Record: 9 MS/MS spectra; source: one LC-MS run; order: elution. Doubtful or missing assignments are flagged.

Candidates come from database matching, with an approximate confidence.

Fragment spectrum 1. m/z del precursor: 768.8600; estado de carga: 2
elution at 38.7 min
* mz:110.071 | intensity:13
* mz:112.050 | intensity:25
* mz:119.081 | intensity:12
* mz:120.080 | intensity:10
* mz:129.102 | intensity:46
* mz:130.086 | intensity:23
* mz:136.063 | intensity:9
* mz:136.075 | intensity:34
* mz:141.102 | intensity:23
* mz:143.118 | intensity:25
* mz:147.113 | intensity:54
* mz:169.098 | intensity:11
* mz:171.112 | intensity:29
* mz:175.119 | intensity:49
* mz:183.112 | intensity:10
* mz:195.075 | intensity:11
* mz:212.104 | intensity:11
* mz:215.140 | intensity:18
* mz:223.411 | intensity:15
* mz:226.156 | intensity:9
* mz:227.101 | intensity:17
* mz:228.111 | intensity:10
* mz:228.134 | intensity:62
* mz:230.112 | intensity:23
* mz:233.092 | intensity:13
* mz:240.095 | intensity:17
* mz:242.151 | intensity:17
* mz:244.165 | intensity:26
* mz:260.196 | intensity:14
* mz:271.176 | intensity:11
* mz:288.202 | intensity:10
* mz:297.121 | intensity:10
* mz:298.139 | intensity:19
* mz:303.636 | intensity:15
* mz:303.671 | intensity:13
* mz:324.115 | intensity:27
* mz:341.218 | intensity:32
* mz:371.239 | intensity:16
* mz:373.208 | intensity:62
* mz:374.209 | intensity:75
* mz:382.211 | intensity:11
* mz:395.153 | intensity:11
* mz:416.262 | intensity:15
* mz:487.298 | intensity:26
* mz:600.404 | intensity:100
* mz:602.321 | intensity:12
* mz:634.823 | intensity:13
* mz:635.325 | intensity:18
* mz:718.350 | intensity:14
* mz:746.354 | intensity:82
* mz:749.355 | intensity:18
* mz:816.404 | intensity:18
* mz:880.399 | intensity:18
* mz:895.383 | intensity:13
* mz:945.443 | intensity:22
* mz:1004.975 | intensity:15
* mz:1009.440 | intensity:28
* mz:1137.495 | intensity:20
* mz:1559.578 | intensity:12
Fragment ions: 175.119 (y1), 171.112 (b2), 1009.440 (y8), 487.298 (y4), 244.165 (a3), 143.118 (a2), 945.443 (y8-CH4SO), 1137.495 (y9), 880.399 (y7), 816.404 (y7-CH4SO), 749.355 (y6), 416.262 (y3), 602.321 (y5), 382.211 (b4-H2O), 271.176 (y2-NH3), 288.202 (y2)
Suggested sequence: VATQQEMM(+15.99)DAQLR
Confidence: 90%
Not ruled out: VATQQEM(+15.99)MDAQLR - 5%
Same sequence; the site is what is uncertain.

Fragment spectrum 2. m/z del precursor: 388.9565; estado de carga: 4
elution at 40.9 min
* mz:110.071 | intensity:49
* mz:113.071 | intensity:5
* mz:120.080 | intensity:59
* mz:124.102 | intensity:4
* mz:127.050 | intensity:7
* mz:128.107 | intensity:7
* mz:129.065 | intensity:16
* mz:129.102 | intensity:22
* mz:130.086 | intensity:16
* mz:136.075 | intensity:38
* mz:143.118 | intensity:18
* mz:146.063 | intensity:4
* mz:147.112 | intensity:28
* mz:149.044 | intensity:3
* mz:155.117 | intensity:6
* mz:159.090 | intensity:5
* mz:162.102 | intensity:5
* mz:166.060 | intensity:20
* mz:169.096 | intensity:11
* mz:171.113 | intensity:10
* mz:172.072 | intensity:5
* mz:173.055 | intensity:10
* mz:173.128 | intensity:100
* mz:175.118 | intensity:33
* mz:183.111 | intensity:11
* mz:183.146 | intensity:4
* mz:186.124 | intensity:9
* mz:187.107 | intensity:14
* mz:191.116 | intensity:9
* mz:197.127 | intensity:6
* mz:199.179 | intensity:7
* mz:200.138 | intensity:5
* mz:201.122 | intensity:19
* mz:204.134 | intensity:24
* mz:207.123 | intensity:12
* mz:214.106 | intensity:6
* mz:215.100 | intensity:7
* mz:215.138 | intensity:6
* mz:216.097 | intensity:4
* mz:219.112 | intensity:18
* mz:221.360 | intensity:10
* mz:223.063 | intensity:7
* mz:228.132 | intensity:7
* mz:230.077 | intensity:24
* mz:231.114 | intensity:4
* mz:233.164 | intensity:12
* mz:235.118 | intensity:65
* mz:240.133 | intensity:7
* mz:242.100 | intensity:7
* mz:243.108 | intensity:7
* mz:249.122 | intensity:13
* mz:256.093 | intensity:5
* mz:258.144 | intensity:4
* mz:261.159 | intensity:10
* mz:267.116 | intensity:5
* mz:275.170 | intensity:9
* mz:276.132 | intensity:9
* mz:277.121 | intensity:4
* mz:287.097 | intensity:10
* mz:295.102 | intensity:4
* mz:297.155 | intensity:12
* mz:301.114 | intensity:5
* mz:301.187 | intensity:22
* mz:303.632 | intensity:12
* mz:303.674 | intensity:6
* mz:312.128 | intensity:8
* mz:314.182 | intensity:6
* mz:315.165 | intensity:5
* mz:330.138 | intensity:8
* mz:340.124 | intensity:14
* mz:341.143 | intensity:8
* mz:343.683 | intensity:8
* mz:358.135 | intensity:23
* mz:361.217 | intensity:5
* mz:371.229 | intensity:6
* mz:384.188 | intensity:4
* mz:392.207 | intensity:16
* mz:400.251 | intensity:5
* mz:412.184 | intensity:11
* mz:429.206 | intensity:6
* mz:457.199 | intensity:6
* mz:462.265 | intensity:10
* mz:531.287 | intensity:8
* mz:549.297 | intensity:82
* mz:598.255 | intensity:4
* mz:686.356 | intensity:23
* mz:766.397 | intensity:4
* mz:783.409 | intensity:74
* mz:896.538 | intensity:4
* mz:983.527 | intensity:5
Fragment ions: 549.297 (y4), 783.409 (y6), 110.071 (Imm-H), 175.118 (y1), 230.077 (DGG internal), 686.356 (y5), 129.065 (b2), 392.207 (y6 2+), 462.265 (y3), 343.683 (y5 2+), 531.287 (y4-H2O), 228.132 (b3), 240.133 (GLS-H2O internal), 457.199 (b6), 371.229 (GLSI internal), 429.206 (a6), 315.165 (GGLS internal), 983.527 (y8), 361.217 (y2), 200.138 (a3), 258.144 (GLS internal)
Suggested sequence: GAVDGGLSIPHSTK(+58.01)R
Confidence: 75%
Not ruled out: none

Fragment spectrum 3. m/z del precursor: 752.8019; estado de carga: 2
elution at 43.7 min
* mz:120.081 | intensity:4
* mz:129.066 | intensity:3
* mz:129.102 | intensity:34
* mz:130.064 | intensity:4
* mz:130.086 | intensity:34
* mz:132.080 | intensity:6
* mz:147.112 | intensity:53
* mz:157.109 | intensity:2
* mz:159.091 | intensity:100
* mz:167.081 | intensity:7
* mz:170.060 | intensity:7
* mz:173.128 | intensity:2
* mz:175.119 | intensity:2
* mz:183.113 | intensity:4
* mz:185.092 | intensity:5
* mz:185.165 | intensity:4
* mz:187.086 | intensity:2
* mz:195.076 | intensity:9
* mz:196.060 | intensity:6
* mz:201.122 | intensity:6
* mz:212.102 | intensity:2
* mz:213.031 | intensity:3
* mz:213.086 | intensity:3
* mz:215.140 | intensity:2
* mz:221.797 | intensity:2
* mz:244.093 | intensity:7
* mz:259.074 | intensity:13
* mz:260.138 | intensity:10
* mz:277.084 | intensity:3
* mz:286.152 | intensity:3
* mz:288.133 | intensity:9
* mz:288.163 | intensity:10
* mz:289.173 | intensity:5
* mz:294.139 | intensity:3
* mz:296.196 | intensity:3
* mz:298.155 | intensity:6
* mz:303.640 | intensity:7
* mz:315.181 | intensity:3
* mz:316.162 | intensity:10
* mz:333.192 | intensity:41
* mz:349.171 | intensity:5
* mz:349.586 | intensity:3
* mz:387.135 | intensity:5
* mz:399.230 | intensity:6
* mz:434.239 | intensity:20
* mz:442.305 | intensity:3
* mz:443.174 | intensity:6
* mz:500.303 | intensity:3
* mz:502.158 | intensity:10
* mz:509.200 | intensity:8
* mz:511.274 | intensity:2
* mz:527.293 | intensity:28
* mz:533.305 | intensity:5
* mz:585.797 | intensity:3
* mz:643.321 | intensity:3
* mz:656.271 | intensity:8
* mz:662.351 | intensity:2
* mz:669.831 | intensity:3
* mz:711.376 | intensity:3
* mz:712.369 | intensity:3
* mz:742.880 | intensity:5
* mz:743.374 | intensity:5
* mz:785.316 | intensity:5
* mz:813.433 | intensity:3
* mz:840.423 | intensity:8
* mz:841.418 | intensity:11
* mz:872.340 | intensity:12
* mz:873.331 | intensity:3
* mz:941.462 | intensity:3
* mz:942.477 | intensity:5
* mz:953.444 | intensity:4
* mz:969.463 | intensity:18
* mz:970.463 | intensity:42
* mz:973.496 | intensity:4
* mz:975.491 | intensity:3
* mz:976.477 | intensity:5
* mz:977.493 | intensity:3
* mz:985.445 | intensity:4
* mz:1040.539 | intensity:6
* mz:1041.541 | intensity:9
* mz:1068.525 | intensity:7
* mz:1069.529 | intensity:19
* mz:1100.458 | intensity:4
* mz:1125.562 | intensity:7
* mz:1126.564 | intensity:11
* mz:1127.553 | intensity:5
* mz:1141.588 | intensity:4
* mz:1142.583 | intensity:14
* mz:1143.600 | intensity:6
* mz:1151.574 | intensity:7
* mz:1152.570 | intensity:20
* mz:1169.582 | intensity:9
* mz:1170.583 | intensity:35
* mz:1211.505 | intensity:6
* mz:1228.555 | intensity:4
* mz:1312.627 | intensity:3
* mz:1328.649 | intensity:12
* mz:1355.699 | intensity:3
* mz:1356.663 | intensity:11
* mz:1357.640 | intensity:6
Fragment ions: 147.112 (y1), 129.102 (y1-H2O), 130.086 (y1-NH3), 259.074 (b2-H2O), 872.340 (y7), 502.158 (b4-H2O), 656.271 (y5), 509.200 (y4), 1211.505 (y10-NH3), 387.135 (b3-H2O), 349.171 (y3), 785.316 (y6), 1100.458 (y9), 120.081 (Imm-F), 277.084 (b2), 213.086 (b2-CH4SO)
Suggested sequence: EM(+15.99)QDLSEFC(+57.02)SDK
Confidence: 99%
Not ruled out: none

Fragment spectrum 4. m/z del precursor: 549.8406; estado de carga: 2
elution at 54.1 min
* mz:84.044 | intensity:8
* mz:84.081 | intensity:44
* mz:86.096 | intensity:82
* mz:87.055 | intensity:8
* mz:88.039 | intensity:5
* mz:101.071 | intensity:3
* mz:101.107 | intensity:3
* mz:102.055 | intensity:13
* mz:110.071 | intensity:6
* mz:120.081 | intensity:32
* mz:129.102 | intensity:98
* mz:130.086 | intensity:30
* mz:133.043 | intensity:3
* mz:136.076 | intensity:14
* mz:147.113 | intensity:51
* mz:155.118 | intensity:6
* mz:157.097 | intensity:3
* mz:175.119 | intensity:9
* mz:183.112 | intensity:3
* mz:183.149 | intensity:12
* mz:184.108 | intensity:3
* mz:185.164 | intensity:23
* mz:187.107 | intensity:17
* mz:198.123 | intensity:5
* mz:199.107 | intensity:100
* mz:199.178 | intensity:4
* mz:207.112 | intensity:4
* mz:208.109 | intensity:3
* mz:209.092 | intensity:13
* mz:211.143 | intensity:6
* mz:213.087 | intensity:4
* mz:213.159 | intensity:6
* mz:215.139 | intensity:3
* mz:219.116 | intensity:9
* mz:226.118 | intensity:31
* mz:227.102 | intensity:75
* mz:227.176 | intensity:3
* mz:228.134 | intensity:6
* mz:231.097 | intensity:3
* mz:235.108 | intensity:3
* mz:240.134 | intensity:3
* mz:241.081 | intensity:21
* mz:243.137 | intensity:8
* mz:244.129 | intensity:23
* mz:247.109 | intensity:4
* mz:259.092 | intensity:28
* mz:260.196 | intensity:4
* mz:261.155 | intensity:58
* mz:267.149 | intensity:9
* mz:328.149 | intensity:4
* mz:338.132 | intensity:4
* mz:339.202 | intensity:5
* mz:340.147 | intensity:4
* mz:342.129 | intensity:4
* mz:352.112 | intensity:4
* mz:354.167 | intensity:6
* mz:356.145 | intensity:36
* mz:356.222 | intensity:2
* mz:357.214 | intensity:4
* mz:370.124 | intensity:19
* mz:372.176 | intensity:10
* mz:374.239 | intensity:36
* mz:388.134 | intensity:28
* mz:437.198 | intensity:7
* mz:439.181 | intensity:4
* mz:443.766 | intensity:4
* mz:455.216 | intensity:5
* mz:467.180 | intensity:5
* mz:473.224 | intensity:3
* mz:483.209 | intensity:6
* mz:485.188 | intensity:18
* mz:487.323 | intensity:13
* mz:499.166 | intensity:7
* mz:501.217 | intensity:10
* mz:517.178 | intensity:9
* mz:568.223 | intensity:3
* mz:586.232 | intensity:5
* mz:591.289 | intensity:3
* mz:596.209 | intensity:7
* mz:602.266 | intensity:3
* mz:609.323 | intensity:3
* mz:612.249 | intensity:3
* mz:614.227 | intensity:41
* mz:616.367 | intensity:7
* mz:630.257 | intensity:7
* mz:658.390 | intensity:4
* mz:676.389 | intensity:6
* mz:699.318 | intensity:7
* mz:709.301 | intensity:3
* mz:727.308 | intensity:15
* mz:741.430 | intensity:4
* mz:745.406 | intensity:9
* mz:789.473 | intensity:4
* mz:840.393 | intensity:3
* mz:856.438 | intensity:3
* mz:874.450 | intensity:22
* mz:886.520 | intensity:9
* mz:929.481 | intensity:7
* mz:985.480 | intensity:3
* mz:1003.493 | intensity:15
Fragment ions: 129.102 (y1-H2O), 86.096 (Imm-L/I), 147.113 (y1), 84.081 (Imm-K-NH3), 130.086 (y1-NH3), 185.164 (a2), 102.055 (Imm-E), 886.520 (y7), 84.044 (Imm-E-H2O), 676.389 (y5), 213.159 (b2), 443.766 (y7 2+), 789.473 (y6), 260.196 (y2), 101.107 (Imm-K)
Suggested sequence: LVPLK(+58.01)ETIK
Confidence: 45%
Not ruled out: none

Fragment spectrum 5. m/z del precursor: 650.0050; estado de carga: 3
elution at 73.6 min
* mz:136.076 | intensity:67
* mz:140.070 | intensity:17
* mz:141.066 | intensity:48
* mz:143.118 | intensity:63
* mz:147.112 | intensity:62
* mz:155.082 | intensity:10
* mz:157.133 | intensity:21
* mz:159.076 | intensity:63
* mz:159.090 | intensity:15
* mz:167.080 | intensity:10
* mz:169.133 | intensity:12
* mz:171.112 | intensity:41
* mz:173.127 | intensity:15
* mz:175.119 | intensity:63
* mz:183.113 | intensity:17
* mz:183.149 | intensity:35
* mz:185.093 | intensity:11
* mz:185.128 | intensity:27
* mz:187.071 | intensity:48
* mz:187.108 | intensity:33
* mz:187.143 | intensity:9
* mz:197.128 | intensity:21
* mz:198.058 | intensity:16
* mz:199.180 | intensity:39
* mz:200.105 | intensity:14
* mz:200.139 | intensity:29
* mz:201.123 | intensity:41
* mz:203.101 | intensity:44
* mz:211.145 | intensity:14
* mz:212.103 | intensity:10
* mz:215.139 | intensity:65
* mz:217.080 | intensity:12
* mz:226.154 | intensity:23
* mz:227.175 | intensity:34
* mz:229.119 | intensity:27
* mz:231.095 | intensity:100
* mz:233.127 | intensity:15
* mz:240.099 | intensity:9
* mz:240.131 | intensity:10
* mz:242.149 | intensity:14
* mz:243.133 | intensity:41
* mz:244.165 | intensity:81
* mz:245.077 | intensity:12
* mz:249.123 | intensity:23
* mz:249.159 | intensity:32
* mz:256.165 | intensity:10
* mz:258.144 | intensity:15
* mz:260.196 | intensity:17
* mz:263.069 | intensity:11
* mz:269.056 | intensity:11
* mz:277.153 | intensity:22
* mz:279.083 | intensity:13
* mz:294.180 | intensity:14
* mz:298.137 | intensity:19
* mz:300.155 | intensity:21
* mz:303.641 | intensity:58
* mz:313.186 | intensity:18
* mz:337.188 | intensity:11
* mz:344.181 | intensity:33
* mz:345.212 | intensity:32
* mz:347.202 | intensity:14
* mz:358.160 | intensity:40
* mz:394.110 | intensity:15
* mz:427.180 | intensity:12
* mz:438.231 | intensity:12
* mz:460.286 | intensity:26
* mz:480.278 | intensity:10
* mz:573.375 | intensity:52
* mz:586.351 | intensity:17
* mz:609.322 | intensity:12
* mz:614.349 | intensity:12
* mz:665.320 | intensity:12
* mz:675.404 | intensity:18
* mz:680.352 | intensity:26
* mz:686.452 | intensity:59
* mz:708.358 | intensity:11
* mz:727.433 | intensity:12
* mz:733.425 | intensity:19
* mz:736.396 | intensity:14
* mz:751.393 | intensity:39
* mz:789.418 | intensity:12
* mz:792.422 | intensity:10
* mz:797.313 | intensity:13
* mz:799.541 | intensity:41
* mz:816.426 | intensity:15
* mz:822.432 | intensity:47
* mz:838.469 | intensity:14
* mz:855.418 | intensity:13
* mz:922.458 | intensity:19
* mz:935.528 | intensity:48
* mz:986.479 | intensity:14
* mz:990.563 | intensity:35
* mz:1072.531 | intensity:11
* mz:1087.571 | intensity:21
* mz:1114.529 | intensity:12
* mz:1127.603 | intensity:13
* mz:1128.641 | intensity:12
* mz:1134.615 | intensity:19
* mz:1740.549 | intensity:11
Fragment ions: 215.139 (a2), 147.112 (y1), 822.432 (y7), 243.133 (b2), 358.160 (b3), 751.393 (y6), 680.352 (y5), 277.153 (y2-NH3), 1134.615 (y10), 294.180 (y2), 609.322 (y4), 480.278 (y3)
Suggested sequence: IEDLSQQAQLAAAEK(+58.01)FK
Confidence: 75%
Not ruled out: none

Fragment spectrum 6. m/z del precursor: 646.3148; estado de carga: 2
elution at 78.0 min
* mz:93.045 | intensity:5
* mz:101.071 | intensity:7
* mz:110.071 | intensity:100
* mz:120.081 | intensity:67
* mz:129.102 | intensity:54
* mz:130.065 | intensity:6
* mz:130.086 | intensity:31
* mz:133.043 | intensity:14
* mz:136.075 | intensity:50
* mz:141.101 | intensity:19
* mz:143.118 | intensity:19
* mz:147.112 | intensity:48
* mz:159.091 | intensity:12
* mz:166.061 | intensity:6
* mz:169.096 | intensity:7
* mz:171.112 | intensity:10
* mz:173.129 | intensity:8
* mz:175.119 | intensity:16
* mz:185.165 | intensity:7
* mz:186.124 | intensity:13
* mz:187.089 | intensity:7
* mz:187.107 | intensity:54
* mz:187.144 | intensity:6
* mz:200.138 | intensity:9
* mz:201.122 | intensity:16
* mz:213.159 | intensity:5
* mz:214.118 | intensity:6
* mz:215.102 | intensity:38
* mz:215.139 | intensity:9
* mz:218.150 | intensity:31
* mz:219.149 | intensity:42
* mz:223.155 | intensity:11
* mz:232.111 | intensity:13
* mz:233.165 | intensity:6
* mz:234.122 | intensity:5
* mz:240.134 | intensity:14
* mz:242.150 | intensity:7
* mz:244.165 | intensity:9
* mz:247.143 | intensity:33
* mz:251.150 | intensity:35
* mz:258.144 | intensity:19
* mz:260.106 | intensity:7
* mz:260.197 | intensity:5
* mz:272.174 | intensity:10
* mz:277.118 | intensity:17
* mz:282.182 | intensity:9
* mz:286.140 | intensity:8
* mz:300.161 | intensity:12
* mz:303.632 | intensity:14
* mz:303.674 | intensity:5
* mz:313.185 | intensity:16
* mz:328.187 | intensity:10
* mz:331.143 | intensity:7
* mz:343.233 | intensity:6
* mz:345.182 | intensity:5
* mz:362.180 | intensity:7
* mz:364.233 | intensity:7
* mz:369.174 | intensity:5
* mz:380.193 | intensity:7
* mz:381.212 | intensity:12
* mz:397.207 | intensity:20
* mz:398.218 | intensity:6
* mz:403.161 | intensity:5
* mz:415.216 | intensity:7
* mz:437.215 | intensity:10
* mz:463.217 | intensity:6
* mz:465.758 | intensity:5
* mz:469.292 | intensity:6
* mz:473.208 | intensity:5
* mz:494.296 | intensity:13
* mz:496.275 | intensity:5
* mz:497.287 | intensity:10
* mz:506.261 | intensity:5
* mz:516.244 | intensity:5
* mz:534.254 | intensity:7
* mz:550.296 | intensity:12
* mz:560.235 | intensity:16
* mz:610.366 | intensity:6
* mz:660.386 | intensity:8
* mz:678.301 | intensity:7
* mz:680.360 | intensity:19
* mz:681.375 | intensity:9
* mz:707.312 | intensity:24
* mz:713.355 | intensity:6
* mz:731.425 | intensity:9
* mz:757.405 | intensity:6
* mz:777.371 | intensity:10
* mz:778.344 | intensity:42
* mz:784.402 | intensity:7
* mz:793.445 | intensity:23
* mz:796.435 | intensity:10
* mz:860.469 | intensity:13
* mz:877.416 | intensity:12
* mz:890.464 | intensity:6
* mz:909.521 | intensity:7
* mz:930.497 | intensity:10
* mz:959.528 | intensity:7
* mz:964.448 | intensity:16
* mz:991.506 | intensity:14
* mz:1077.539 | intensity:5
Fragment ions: 120.081 (Imm-F), 187.107 (a2), 778.344 (y7), 215.102 (b2), 707.312 (y6), 397.207 (b4-H2O), 258.144 (SVA internal), 964.448 (y9), 175.119 (y1), 560.235 (y5), 240.134 (SVA-H2O internal), 877.416 (y8), 328.187 (b3), 415.216 (b4), 496.275 (b5-H2O), 1077.539 (y10), 473.208 (y4)
Suggested sequence: DVLSVAFSSD(-18.01)NR
Confidence: 70%
Not ruled out: DVLSVAFSS(-18.01)DNR - 15%
Same sequence; the site is what is uncertain.

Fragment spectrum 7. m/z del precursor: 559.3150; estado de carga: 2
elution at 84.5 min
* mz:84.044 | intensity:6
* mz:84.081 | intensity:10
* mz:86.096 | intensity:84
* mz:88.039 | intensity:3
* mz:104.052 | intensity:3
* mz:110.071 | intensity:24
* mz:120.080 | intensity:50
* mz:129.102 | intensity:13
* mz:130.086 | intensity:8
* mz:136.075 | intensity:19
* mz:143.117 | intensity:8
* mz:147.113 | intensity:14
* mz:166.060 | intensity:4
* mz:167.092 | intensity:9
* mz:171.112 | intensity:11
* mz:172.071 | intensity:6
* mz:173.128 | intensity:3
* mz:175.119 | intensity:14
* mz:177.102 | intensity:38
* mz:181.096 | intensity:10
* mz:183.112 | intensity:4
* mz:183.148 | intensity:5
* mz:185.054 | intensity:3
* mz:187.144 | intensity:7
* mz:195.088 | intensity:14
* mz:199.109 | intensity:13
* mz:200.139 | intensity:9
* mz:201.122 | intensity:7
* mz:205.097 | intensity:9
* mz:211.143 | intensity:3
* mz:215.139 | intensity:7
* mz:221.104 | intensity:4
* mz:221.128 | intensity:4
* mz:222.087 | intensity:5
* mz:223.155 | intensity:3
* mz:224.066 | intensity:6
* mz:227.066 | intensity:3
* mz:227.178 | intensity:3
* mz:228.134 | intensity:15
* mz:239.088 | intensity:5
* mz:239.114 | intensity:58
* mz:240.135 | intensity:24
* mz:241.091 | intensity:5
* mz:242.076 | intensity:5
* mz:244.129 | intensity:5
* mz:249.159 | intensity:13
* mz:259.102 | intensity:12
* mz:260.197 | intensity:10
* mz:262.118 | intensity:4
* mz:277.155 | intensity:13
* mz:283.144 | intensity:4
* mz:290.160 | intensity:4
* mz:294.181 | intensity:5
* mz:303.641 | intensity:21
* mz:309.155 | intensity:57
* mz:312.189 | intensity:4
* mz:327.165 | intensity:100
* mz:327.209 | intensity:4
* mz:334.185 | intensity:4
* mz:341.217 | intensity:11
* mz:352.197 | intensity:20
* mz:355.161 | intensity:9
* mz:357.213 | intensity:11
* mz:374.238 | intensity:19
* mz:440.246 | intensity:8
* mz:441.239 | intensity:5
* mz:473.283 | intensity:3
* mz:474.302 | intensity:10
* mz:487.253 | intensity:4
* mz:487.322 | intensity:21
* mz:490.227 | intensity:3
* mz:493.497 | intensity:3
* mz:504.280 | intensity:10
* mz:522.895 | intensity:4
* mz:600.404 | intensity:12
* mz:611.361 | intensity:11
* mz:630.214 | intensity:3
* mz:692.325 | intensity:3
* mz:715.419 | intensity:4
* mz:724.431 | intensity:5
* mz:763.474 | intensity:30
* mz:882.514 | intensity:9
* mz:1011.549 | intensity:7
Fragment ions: 327.165 (a4), 86.096 (Imm-L/I), 763.474 (y6), 487.322 (y4), 374.238 (y3), 136.075 (Imm-Y), 147.113 (y1), 129.102 (y1-H2O), 600.404 (y5), 341.217 (IIN internal), 357.213 (y3-NH3), 504.280 (YIIN internal), 84.081 (Imm-K-NH3), 260.197 (y2), 355.161 (b4), 130.086 (y1-NH3), 224.066 (b3-H2O), 242.076 (b3), 185.054 (b2)
Suggested sequence: SD(-18.01)GIYIINLK
Confidence: 75%
Not ruled out: S(-18.01)DGIYIINLK - 15%
Same sequence; the site is what is uncertain.

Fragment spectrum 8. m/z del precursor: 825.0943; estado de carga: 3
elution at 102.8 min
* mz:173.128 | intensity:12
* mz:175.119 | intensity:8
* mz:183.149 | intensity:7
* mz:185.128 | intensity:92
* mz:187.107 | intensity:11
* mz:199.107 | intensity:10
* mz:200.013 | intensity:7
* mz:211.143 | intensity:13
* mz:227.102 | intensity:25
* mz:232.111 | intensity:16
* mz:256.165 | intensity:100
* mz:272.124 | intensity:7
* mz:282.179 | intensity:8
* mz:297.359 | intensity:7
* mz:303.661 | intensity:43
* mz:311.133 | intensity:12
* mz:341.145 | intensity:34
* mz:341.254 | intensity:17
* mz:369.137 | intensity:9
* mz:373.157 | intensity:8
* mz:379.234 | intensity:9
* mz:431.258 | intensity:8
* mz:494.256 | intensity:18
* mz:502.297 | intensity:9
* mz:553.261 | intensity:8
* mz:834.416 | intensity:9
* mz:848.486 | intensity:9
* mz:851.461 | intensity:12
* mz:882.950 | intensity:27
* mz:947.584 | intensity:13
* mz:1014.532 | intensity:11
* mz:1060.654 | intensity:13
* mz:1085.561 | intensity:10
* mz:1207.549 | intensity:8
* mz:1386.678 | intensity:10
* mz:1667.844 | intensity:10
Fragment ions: 256.165 (b3), 185.128 (b2), 341.145 (PEN internal), 882.950 (y15 2+), 227.102 (PE internal), 494.256 (PPAID internal), 211.143 (LP internal), 851.461 (y7), 1014.532 (y8), 1386.678 (y11), 1667.844 (y14), 199.107 (PE-CO internal), 1085.561 (y9), 379.234 (PPAI internal), 502.297 (y5), 834.416 (y14 2+), 282.179 (ALP internal), 431.258 (y4), 183.149 (LP-CO internal)
Suggested sequence: LAALPENPPAIDWAYYK(+58.01)ANVAK
Confidence: 40%
Not ruled out: none

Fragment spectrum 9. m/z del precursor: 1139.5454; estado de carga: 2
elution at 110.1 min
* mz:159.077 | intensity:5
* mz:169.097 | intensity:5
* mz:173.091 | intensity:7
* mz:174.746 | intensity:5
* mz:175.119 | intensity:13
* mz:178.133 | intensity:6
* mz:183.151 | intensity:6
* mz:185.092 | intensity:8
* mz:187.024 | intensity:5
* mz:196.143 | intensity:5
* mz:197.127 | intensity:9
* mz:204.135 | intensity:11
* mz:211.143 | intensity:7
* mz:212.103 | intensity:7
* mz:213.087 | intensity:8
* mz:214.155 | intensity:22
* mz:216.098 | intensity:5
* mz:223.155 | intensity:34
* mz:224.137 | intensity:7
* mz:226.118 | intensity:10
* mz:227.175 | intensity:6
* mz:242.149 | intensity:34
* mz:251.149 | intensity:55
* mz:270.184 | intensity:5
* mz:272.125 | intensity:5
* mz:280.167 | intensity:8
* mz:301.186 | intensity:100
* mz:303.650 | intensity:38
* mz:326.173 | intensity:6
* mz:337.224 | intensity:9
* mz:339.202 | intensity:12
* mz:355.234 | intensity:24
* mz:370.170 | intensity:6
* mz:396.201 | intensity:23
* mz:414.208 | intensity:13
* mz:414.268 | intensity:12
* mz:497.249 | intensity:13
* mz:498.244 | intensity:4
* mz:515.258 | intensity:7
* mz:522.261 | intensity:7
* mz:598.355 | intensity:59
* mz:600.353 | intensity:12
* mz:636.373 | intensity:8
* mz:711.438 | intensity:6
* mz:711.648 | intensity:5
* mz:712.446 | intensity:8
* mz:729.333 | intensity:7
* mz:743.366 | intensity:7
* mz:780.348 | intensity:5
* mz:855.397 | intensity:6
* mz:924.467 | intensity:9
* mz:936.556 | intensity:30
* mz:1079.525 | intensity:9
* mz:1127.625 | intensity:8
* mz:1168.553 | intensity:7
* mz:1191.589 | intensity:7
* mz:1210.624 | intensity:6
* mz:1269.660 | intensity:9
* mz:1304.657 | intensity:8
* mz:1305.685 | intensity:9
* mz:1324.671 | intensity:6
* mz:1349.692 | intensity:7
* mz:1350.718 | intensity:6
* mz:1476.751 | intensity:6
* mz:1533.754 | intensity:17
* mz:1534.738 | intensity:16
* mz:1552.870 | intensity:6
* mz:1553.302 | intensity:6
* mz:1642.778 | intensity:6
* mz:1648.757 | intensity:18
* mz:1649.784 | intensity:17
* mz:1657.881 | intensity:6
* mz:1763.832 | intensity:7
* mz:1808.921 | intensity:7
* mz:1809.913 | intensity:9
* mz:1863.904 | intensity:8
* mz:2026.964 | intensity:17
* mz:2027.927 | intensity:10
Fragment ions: 251.149 (b2), 223.155 (a2), 396.201 (b3-H2O), 497.249 (b4-H2O), 175.119 (y1), 414.208 (b3), 2027.927 (y18), 1763.832 (y16), 515.258 (b4)
Suggested sequence: HLYTLP(+15.99)GNDVINAM(+15.99)SFSPNR
Confidence: 20%
Not ruled out: HLYTLPGNDVINAM(+15.99)SFSP(+15.99)NR - 15%
Same sequence; the site is what is uncertain.

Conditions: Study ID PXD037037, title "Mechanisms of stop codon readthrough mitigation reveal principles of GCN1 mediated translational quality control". The study covers Caenorhabditis elegans and Homo sapiens. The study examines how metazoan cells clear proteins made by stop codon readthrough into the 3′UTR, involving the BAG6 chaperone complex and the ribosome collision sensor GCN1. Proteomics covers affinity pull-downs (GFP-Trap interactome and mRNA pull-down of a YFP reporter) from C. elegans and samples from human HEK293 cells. Cleaved with trypsin. Which instrument and fragmentation? Q Exactive HF and HCD.